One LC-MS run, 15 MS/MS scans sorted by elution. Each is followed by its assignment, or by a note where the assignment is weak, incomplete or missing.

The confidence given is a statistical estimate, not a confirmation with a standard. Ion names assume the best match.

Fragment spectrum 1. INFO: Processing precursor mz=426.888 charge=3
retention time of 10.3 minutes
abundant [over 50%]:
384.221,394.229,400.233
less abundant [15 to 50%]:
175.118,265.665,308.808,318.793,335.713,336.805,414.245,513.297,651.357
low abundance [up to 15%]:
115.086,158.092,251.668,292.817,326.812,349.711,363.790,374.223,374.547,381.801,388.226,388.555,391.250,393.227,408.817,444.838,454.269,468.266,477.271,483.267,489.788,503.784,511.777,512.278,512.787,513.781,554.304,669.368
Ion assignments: [(158.092, "y1-NH3"), (175.118, "y1"), (265.665, "b3²⁺"), (349.711, "b5²⁺"), (374.223, "b2"), (384.221, "b6-H3PO4²⁺"), (394.229, "parent-H3PO4³⁺"), (414.245, "y4"), (468.266, "b8-H3PO4²⁺"), (483.267, "y5-H3PO4"), (503.784, "b9-H3PO4²⁺"), (513.297, "b3-NH3"), (554.304, "y6-H3PO4"), (651.357, "y7-H3PO4")]
Ranked matches:
#1 [+229.1629]-GSRPAS[+79.9663]PAAR, very high
Bonds covered: 5 of 9 | Protein match: KAT8 regulatory NSL complex subunit 3 (Kansl3, A2RSY1) | Observed mass: 1277.642 Da | Residues whose order the peaks leave open: G1-S2, P4-A5, P7-A9

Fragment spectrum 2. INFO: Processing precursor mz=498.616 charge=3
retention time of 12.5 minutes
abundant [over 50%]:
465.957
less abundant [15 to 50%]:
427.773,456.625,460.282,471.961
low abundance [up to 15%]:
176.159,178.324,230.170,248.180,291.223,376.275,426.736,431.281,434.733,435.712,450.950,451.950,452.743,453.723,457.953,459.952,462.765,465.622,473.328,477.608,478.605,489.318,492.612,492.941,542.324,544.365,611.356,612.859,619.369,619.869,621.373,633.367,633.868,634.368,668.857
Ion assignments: [(230.170, "intact tag"), (376.275, "y1"), (427.773, "y6²⁺"), (465.957, "parent-H3PO4³⁺"), (473.328, "y2"), (492.612, "parent-H2O³⁺"), (492.941, "parent-NH3³⁺"), (542.324, "b3-H3PO4"), (544.365, "y3")]
Ranked matches:
#1 [+229.1629]-SRS[+79.9663]PGRAPK[+229.1629], moderate
#2 [+229.1629]-S[+79.9663]RSPGRAPK[+229.1629], very low
Protein match: Delta(14)-sterol reductase LBR (Lbr, Q3U9G9) | Observed mass: 1492.826 Da

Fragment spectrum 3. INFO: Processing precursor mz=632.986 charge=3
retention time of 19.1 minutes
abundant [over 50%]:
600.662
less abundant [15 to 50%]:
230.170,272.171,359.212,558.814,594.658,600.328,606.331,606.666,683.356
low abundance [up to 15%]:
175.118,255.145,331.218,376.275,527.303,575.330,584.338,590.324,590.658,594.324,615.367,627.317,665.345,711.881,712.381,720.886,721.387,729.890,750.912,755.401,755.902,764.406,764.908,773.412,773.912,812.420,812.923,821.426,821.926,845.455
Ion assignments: [(175.118, "y1"), (230.170, "intact tag"), (255.145, "y2-NH3"), (272.171, "y2"), (331.218, "a1"), (359.212, "b1"), (527.303, "b3"), (558.814, "y8²⁺"), (600.328, "parent-H3PO4³⁺"), (627.317, "parent-NH3³⁺"), (683.356, "b5-H3PO4"), (720.886, "y12-H3PO4²⁺"), (721.387, "y12-H3PO4²⁺ iso1"), (764.406, "b11-H3PO4²⁺"), (764.908, "b11-H3PO4²⁺ iso1"), (845.455, "int. PSK[+229.1629]SSE")]
Ranked matches:
#1 [+229.1629]-EPASS[+79.9663]PSK[+229.1629]SSEPR, moderate
#2 [+229.1629]-EPAS[+79.9663]SPSK[+229.1629]SSEPR, very low
Protein match: Nuclear receptor corepressor 2 (Ncor2, Q9WU42) | Observed mass: 1895.936 Da

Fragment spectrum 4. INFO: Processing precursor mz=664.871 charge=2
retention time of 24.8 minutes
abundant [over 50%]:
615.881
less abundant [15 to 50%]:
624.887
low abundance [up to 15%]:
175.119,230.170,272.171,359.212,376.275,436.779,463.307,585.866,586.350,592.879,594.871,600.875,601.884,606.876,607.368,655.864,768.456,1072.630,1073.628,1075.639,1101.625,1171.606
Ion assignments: [(230.170, "intact tag"), (359.212, "b1"), (376.275, "y1"), (436.779, "y6-H3PO4²⁺"), (463.307, "y2"), (586.350, "b3"), (615.881, "parent-H3PO4²⁺"), (655.864, "parent-H2O²⁺"), (768.456, "b5-H3PO4")]
Ranked matches:
#1 [+229.1629]-EARLS[+79.9663]SK[+229.1629], high
Bonds covered: 4 of 6 | Protein match: Adenylate cyclase type 9 (Adcy9, P51830) | Observed mass: 1327.727 Da | Residues whose order the peaks leave open: A2-R3, L4-S5

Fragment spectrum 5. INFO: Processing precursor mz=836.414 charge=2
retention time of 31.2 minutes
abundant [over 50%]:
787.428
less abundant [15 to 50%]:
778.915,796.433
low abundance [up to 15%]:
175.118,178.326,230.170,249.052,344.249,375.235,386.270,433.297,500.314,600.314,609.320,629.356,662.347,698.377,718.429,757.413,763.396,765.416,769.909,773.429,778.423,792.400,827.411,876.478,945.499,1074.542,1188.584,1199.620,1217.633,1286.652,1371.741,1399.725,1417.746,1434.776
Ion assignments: [(175.118, "y1"), (230.170, "intact tag"), (375.235, "y3"), (386.270, "b1"), (500.314, "b2"), (600.314, "b9-H3PO4²⁺"), (629.356, "b3"), (662.347, "y6"), (698.377, "b4-H3PO4"), (763.396, "y7"), (787.428, "parent-H3PO4²⁺"), (827.411, "parent-H2O²⁺"), (876.478, "y8"), (945.499, "y9-H3PO4"), (1074.542, "y10-H3PO4"), (1188.584, "y11-H3PO4"), (1199.620, "b9-H3PO4"), (1286.652, "b10-H3PO4"), (1399.725, "b11-H3PO4")]
Ranked matches:
#1 [+229.1629]-RNES[+79.9663]LTATDSLR, very high
Bonds covered: 8 of 11 | Protein match: SH3 and PX domain-containing protein 2A (Sh3pxd2a, O89032) | Observed mass: 1670.813 Da | Residues whose order the peaks leave open: A7-D9, S10-L11

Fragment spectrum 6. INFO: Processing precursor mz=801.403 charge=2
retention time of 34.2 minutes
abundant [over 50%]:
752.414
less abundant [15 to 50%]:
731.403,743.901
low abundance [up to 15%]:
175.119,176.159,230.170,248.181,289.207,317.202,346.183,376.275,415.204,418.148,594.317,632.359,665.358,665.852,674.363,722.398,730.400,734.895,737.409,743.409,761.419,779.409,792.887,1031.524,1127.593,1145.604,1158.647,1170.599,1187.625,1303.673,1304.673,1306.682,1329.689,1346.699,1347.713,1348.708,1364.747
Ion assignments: [(175.119, "y1"), (230.170, "intact tag"), (289.207, "a1"), (317.202, "b1"), (346.183, "y3"), (415.204, "y4-H3PO4"), (594.317, "y11-H3PO4²⁺"), (632.359, "b4"), (665.358, "b11-H3PO4²⁺"), (752.414, "parent-H3PO4²⁺"), (792.887, "parent-NH3²⁺"), (1158.647, "b9-H3PO4"), (1187.625, "y11-H3PO4"), (1329.689, "b11-H3PO4")]
Ranked matches:
#1 [+229.1629]-SPAFTSRLS[+79.9663]GNR, moderate
#2 [+229.1629]-SPAFTS[+79.9663]RLSGNR, very low
#3 [+229.1629]-SPAFT[+79.9663]SRLSGNR, very low
Protein match: E3 ubiquitin-protein ligase HUWE1 (Huwe1, Q7TMY8) | Observed mass: 1600.791 Da

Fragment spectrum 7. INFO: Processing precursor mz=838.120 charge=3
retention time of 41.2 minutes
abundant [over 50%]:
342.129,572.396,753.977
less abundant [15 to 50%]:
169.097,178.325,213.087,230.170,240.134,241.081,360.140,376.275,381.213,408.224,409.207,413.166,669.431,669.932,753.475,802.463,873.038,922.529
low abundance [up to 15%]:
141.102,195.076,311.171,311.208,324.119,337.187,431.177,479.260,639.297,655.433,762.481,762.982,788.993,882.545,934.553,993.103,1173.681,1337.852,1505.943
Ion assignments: [(141.102, "int. AP-CO"), (169.097, "int. AP"), (230.170, "intact tag"), (240.134, "int. APA"), (241.081, "b2-H2O"), (311.171, "int. APAA"), (337.187, "int. PAAP"), (342.129, "b3-H2O"), (360.140, "b3"), (376.275, "y1"), (408.224, "int. PAAPA"), (413.166, "b4-H2O"), (431.177, "b4"), (479.260, "int. PAAPAA"), (572.396, "y3"), (655.433, "y4-H3PO4"), (669.431, "y8-H3PO4²⁺"), (669.932, "y8-H3PO4²⁺ iso1"), (753.475, "y10-H3PO4²⁺"), (753.977, "y10-H3PO4²⁺ iso1"), (788.993, "y11-H3PO4²⁺"), (802.463, "y10²⁺"), (873.038, "y13-H3PO4²⁺"), (1337.852, "y8-H3PO4"), (1505.943, "y10-H3PO4")]
Ranked matches:
#1 [+42.0106]-SETAPAAPAAPAPVEK[+229.1629]T[+79.9663]PVK[+229.1629], high
Bonds covered: 5 of 19 | Protein match: Histone H1.3 (H1-3, P43277) | Observed mass: 2511.338 Da | Residues whose order the peaks leave open: S1-T3, P5-A10, P11-T17, P18-V19

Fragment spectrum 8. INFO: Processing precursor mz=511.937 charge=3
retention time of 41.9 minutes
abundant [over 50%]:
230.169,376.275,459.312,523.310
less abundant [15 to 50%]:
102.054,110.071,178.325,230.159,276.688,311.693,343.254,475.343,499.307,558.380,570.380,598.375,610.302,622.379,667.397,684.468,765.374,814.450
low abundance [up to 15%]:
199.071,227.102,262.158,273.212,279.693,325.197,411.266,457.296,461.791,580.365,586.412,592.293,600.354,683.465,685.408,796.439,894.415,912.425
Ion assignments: [(102.054, "E immonium"), (230.159, "y2-CH4SO²⁺"), (230.169, "intact tag"), (262.158, "y2²⁺"), (279.693, "y3-CH4SO²⁺"), (311.693, "y3²⁺"), (343.254, "b1"), (376.275, "y1"), (459.312, "y2-CH4SO"), (499.307, "b3-H3PO4"), (523.310, "y2"), (558.380, "y3-CH4SO"), (598.375, "b4-H3PO4"), (622.379, "y3"), (685.408, "b5-H3PO4"), (765.374, "b5-H2O"), (814.450, "b6-H3PO4"), (894.415, "b6-H2O"), (912.425, "b6")]
Ranked matches:
#1 [+229.1629]-ISS[+79.9663]VSEVM[+15.9949]K[+229.1629], low
#2 [+229.1629]-IS[+79.9663]SVSEVM[+15.9949]K[+229.1629], low
Protein match: MICOS complex subunit Mic60 (Immt, Q8CAQ8) | Observed mass: 1532.789 Da

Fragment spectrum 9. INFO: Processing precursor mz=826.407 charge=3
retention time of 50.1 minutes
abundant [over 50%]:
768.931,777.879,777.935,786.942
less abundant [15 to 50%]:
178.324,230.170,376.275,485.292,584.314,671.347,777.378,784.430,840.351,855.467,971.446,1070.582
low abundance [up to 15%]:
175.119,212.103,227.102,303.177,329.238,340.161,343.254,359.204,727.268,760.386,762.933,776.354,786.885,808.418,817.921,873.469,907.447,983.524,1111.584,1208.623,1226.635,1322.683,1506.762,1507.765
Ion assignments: [(175.119, "y1"), (230.170, "intact tag"), (340.161, "int. PNQ"), (359.204, "y3"), (584.314, "y5"), (671.347, "y6"), (727.268, "b5-H2O"), (760.386, "b6-H3PO4"), (784.430, "y7"), (840.351, "b6-H2O"), (855.467, "y8"), (873.469, "b7-H3PO4"), (907.447, "b7-CH4SO"), (971.446, "b7"), (983.524, "y9"), (1111.584, "y10"), (1322.683, "y12"), (1506.762, "y14"), (1507.765, "y14 iso1")]
Ranked matches:
#1 [+229.1629]-M[+15.9949]S[+79.9663]GGSLIPSPNQQALSPQPSR, high
Bonds covered: 10 of 20 | Protein match: Mitochondrial antiviral-signaling protein (Mavs, Q8VCF0) | Observed mass: 2476.199 Da | Residues whose order the peaks leave open: M1-I7, P8-S9, P10-N11, P17-Q18, P19-S20

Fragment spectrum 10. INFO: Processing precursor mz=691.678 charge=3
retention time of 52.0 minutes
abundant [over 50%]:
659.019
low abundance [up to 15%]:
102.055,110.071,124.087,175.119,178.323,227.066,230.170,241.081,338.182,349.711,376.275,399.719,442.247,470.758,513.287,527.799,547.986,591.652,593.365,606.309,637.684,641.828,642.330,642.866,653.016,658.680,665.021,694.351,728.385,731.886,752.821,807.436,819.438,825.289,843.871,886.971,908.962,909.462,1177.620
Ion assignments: [(102.055, "E immonium"), (175.119, "y1"), (230.170, "intact tag"), (338.182, "y2"), (399.719, "b5²⁺"), (513.287, "b3"), (642.330, "b4"), (659.019, "parent-H3PO4³⁺"), (694.351, "y6-H3PO4"), (728.385, "b12²⁺"), (731.886, "y13-H3PO4²⁺"), (807.436, "y7-H3PO4"), (819.438, "b14-H3PO4²⁺"), (1177.620, "y11-H3PO4")]
Ranked matches:
#1 [+229.1629]-GPEERPSSVLSSLS[+79.9663]YR, moderate
#2 [+229.1629]-GPEERPSSVLSS[+79.9663]LSYR, very low
#3 [+229.1629]-GPEERPSSVLS[+79.9663]SLSYR, very low
Protein match: Unconventional myosin-XVIIIa (Myo18a, A0A4Y5WWJ7) | Observed mass: 2072.012 Da

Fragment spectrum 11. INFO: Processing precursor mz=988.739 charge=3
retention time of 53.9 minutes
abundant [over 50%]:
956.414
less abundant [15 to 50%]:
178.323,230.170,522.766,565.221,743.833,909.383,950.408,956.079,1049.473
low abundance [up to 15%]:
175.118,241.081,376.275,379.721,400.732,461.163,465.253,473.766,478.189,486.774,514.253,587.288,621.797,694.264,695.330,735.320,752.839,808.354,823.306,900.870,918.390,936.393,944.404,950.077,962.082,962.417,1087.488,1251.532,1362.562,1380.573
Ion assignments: [(175.118, "y1"), (230.170, "intact tag"), (400.732, "b4²⁺"), (461.163, "y4-NH3"), (465.253, "b5²⁺"), (478.189, "y4"), (514.253, "b6-NH3²⁺"), (522.766, "b6²⁺"), (565.221, "y5"), (587.288, "b7²⁺"), (621.797, "b8-H3PO4²⁺"), (694.264, "y6"), (743.833, "b10-H3PO4²⁺"), (808.354, "b11-H3PO4²⁺"), (823.306, "y7"), (909.383, "b13-H3PO4²⁺"), (936.393, "y8"), (956.079, "parent-H3PO4³⁺"), (1049.473, "y9"), (1251.532, "y11"), (1362.562, "y12-H2O"), (1380.573, "y12")]
Ranked matches:
#1 [+229.1629]-EREREDES[+79.9663]EDESDILEESPC[+45.9877]GR, very high
Bonds covered: 13 of 21 | Protein match: Nuclear receptor-binding protein 2 (Nrbp2, Q91V36) | Observed mass: 2963.195 Da | Residues whose order the peaks leave open: E1-R4, S8-D10, S12-D13, P19-G21

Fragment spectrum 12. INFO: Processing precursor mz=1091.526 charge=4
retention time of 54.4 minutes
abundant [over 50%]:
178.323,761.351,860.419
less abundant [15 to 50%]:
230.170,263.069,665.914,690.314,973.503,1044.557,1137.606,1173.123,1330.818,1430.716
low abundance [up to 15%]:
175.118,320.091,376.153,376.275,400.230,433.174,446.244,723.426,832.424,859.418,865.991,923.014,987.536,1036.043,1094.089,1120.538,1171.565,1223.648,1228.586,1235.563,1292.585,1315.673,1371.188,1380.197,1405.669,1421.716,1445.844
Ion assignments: [(175.118, "y1"), (230.170, "intact tag"), (263.069, "int. M[+15.9949]D"), (320.091, "int. M[+15.9949]DG"), (376.153, "int. LM[+15.9949]D"), (400.230, "y3"), (433.174, "int. LM[+15.9949]DG"), (446.244, "b2"), (665.914, "y7²⁺"), (690.314, "b4"), (723.426, "y8²⁺"), (761.351, "b5"), (832.424, "a6"), (860.419, "b6"), (865.991, "y11²⁺"), (923.014, "y12²⁺"), (973.503, "b7"), (987.536, "y13²⁺"), (1036.043, "y14-NH3²⁺"), (1044.557, "y14²⁺"), (1094.089, "y15²⁺"), (1120.538, "b8"), (1137.606, "y16²⁺"), (1171.565, "b9-CH4SO"), (1173.123, "y17²⁺"), (1223.648, "y18²⁺"), (1228.586, "b10-CH4SO"), (1235.563, "b9"), (1292.585, "b10"), (1315.673, "y20-H3PO4²⁺"), (1330.818, "y7"), (1380.197, "y21-H3PO4²⁺"), (1405.669, "b11"), (1430.716, "y22-H3PO4²⁺"), (1445.844, "y8")]
Ranked matches:
#1 [+229.1629]-TDEDAVLM[+15.9949]DGLTES[+79.9663]DTASVNENGLDDSEK[+229.1629]K[+229.1629]PQR, high
#2 [+229.1629]-TDEDAVLM[+15.9949]DGLTESDT[+79.9663]ASVNENGLDDSEK[+229.1629]K[+229.1629]PQR, very low
Bonds covered: 21 of 32 | Protein match: RNA-binding protein FXR1 (Fxr1, Q61584) | Observed mass: 4362.075 Da | Residues whose order the peaks leave open: T1-D2, E3-D4, T12-D15, G23-D25, S27-K30, P31-Q32

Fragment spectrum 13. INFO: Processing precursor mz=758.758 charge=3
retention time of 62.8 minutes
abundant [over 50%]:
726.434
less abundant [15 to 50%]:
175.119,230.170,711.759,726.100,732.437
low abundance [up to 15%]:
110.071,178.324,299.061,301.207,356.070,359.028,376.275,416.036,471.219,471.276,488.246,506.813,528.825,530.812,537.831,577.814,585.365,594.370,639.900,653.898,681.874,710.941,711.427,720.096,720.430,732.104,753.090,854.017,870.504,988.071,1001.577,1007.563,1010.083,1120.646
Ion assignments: [(110.071, "H immonium"), (175.119, "y1"), (230.170, "intact tag"), (301.207, "b1"), (471.219, "y4-NH3"), (471.276, "b3-H3PO4"), (488.246, "y4"), (528.825, "b6-H3PO4²⁺"), (577.814, "b6²⁺"), (585.365, "b7-H3PO4²⁺"), (653.898, "b8-H3PO4²⁺"), (726.100, "parent-H3PO4³⁺"), (753.090, "parent-NH3³⁺"), (870.504, "y8"), (1007.563, "y9"), (1120.646, "y10")]
Ranked matches:
#1 [+229.1629]-ATS[+79.9663]K[+229.1629]LDLHLGVLPTDR, moderate
#2 [+229.1629]-AT[+79.9663]SK[+229.1629]LDLHLGVLPTDR, very low
Protein match: Protein phosphatase 1 regulatory subunit 3A (Ppp1r3a, Q99MR9) | Observed mass: 2273.252 Da

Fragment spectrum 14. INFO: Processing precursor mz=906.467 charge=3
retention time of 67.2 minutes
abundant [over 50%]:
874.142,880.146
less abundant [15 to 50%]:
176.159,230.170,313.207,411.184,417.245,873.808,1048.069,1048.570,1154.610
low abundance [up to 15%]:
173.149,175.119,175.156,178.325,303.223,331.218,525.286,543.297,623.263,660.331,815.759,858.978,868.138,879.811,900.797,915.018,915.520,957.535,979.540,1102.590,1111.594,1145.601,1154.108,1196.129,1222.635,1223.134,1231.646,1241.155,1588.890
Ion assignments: [(175.119, "y1"), (230.170, "intact tag"), (411.184, "b1"), (417.245, "y3"), (525.286, "b3-H3PO4"), (623.263, "b3"), (660.331, "y5"), (873.808, "parent-H3PO4³⁺"), (900.797, "parent-NH3³⁺"), (915.018, "y14²⁺"), (915.520, "y14²⁺ iso1"), (957.535, "y8"), (979.540, "y15²⁺"), (1048.069, "y16²⁺"), (1048.570, "y16²⁺ iso1"), (1145.601, "y18-NH3²⁺"), (1154.108, "y18²⁺")]
Ranked matches:
#1 [+229.1629]-T[+79.9663]PDHEIQGSK[+229.1629]EALIQDLER, high
Bonds covered: 8 of 18 | Protein match: Myotilin (Myot, Q9JIF9) | Observed mass: 2716.379 Da | Residues whose order the peaks leave open: P2-D3, I6-E11, A12-I14, Q15-D16, L17-E18

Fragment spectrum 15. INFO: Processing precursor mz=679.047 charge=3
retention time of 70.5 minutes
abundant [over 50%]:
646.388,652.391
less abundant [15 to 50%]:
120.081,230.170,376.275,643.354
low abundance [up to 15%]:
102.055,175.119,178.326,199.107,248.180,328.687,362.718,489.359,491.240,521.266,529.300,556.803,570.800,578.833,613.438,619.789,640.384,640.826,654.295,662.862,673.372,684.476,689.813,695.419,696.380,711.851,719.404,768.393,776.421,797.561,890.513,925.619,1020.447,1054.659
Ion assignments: [(102.055, "E immonium"), (175.119, "y1"), (230.170, "intact tag"), (328.687, "b5-H3PO4²⁺"), (491.240, "b7²⁺"), (570.800, "b9-H3PO4²⁺"), (613.438, "y5"), (619.789, "b9²⁺"), (646.388, "parent-H3PO4³⁺"), (662.862, "b11-H3PO4²⁺"), (673.372, "parent-NH3³⁺"), (684.476, "y6"), (711.851, "b11²⁺"), (719.404, "b12-H3PO4²⁺"), (768.393, "b12²⁺"), (797.561, "y7"), (925.619, "y8"), (1054.659, "y9")]
Ranked matches:
#1 [+229.1629]-GSRGS[+79.9663]LNEQIALVLIR, low
#2 [+229.1629]-GS[+79.9663]RGSLNEQIALVLIR, low
Protein match: Acyl-CoA-binding domain-containing protein 5 (Acbd5, Q5XG73) | Observed mass: 2034.119 Da

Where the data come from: The biological source of the sample is Mus musculus. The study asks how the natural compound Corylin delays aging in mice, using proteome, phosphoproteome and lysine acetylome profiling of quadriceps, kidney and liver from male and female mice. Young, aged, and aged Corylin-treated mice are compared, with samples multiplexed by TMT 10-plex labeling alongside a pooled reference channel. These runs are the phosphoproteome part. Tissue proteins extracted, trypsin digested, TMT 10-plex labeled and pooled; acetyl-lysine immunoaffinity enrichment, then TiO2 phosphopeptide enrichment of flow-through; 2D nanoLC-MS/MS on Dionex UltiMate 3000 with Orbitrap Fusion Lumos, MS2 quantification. The sample: strain: C57BL/6J; material: quadriceps muscle; extract: TiO2 phosphopeptide enrichment (acetyl-lysine flow-through); sex: female; mixed groups: young, aged, aged + Corylin, pooled reference. Enzyme: trypsin. The peptides were measured on Orbitrap Fusion Lumos.